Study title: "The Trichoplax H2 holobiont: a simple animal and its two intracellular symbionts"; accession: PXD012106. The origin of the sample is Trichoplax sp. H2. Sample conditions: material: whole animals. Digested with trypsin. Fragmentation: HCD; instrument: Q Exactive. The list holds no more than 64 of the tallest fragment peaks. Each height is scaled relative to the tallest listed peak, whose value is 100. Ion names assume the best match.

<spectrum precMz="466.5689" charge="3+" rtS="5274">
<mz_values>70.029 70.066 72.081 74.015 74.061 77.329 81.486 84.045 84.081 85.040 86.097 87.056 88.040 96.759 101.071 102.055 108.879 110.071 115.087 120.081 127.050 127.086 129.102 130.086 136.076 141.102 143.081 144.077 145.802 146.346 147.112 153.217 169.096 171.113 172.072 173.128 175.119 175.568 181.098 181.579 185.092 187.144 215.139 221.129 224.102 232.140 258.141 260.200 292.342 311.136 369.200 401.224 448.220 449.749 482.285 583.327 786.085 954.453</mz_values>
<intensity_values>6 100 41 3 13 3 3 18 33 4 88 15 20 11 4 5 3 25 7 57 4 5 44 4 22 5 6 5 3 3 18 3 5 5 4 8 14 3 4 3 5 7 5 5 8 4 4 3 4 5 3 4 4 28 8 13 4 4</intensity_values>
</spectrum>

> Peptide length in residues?
It has 14 residues.

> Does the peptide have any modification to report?
No, nothing to report.

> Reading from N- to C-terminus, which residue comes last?
R (arginine).

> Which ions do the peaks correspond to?
imm. P = 70.066, imm. T = 74.061, imm. L/I = 86.097, a1 = 87.056, imm. H = 110.071, imm. F = 120.081, PA-CO internal = 141.102, a2 = 144.077, PA internal = 169.096, b2 = 172.072, y1 = 175.119, PS internal = 185.092, TL-CO internal = 187.144, TL internal = 215.139, y2 = 232.140, y3 = 369.200, y7^2 = 401.224, y8^2 = 449.749, y4 = 482.285, y5 = 583.327

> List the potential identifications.
NGPSGSPAFTLHGR
Posterior probability: 99%